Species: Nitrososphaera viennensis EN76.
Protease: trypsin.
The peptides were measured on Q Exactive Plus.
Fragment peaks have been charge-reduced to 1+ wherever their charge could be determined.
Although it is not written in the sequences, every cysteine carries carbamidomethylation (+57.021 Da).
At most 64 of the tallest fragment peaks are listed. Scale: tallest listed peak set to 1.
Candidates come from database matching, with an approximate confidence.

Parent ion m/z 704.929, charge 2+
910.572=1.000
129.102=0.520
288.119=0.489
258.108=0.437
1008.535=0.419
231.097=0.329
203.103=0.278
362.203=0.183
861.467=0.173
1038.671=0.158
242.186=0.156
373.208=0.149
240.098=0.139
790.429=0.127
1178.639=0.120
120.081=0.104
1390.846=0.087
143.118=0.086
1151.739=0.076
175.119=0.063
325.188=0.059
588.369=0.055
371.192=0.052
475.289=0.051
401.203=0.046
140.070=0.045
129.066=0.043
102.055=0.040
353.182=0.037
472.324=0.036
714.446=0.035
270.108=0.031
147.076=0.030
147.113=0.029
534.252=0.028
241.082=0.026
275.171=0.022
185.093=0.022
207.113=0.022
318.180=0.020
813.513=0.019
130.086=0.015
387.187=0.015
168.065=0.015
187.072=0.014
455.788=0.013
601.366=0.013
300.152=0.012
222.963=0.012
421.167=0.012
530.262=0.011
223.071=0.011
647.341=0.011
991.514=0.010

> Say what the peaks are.
175.119 -> y1 +R, 472.324 -> y4 +AIL, 601.366 -> y5 +E, 714.446 -> y6 +L, 813.513 -> y7 +V, 910.572 -> y8 +P, 455.788 -> y8^2+, 1038.671 -> y9 +K, 258.108 -> b2 +EQ, 371.192 -> b3 +I, 240.098 -> b2-H2O, 241.082 -> b2-NH3, 353.182 -> b3-H2O, 102.055 -> a1

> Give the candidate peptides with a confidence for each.
EQIKPVLEAILR
ID confidence: 99%
Other contenders: none found

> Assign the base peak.
The annotation at m/z 910.572 is y8, which stands for the last 8 residues (PVLEAILR), charge 1+.

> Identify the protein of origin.
Uncharacterized protein (NVIE_010520, A0A060HF58), residues 53 to 64.